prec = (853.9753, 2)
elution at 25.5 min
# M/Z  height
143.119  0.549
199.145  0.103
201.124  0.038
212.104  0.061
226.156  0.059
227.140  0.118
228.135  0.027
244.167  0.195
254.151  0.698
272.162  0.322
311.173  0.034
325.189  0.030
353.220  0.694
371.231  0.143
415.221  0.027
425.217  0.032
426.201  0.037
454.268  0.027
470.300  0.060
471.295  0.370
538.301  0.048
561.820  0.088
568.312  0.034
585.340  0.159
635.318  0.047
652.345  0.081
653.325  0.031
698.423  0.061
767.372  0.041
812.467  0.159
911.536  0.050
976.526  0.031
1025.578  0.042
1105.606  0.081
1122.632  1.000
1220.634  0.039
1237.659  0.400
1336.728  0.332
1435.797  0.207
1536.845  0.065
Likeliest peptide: [+57.0215]-ITVVDPNVNLNPNLK (prob. 0.85)
Chemical formula: C75H127N21O24; Error: -0.1 ppm; Source protein: S-layer protein (KsCSTR_09970, A0A6G7GLF5); Protein positions: 219-233; Protein's organism: Kuenenia stuttgartiensis; Observed mass: 1705.936 Da; Order not shown by the fragments: P12-K15
Explained peaks:
143.119 → a(1)
199.145 → int VV
201.124 → int TV
212.104 → int PN
228.135 → int NL
244.167 → a(2)
254.151 → b(2)-H2O
272.162 → b(2)
311.173 → int PNV
325.189 → int LNP
353.220 → b(3)-H2O
371.231 → b(3)
415.221 → int TVVD
425.217 → int PNVN
426.201 → int VDPN
454.268 → y(4)-NH3
470.300 → b(4)
471.295 → y(4)
538.301 → int PNVNL
561.820 → y(10)^2
568.312 → y(5)-NH3
585.340 → y(5)
652.345 → int PNVNLN
698.423 → y(6)
812.467 → y(7)
911.536 → y(8)
1025.578 → y(9)
1220.634 → y(11)-NH3
1237.659 → y(11)
1336.728 → y(12)
1435.797 → y(13)
1536.845 → y(14)

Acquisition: Source species: Candidatus Kuenenia stuttgartensis. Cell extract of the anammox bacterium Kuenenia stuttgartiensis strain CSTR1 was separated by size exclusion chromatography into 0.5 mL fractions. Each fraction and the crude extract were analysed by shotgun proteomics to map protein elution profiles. Sample details: run type: fraction series; strain: CSTR1; material: cell extract; extract: size exclusion fraction F3 (0.5 mL); fraction: F3. Peptides were generated by digestion with trypsin. Precursors were fragmented using HCD; instrument: Orbitrap Fusion.